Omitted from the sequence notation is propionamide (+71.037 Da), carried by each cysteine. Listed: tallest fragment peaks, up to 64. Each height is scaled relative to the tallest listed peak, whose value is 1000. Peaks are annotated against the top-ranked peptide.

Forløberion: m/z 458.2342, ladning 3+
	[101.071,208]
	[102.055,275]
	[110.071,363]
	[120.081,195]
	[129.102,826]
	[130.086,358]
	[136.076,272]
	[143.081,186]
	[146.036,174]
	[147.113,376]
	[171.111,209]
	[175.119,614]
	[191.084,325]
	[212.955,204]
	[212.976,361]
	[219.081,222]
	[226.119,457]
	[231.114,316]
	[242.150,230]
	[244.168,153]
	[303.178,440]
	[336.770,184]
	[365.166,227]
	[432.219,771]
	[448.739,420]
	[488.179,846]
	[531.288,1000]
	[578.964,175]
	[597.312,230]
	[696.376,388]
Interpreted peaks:
mz,ion
175.12,y1 +R
303.18,y2 +Q
432.22,y3 +E
531.29,y4 +V
242.15,b2 +IQ
488.18,int. PQM(+15.99)D
101.07,Q immonium
102.06,E immonium
Best candidate: IQPQM(+15.99)DLVEQR, probability 0.99
Precursor error: -0.6 ppm
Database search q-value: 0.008
Protein match: protein-ribulosamine 3-kinase (FN3KRP, Q0P592)
Protein positions: 173-183
Species: Bos taurus
Residues whose order the peaks leave open: I1-Q2, P3-L7

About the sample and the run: Species: Bos taurus. Experimental condition: strain: German Holstein; material: kidney cortex and medulla; medium: total mixed ration, 15% crude protein. The proteins underwent trypsin digestion. Instrument: Q Exactive HF.